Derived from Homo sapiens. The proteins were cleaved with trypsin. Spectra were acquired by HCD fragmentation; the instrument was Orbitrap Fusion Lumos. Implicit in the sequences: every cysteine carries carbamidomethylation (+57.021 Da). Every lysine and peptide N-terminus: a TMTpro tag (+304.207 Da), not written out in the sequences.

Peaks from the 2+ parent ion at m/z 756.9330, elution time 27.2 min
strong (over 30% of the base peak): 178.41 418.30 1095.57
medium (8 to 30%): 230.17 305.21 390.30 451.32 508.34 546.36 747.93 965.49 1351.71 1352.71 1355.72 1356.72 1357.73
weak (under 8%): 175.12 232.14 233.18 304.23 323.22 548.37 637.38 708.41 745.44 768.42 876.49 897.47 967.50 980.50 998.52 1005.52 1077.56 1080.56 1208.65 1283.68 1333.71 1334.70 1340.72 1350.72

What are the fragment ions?
- 451.32: y1+
- 508.34: y2+
- 637.38: y3+
- 768.42: y4+
- 897.47: y5+
- 998.52: y6+
- 1095.57: y7+
- 418.30: b1+
- 745.44: b4+
- 876.49: b5+
- 1005.52: b6+
- 980.50: y6-H2O+
- 1077.56: y7-H2O+
- 390.30: a1+
- 747.93: precursor-H2O++
- 305.21: cleaved tag

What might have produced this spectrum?
LPTEMEGK (confident)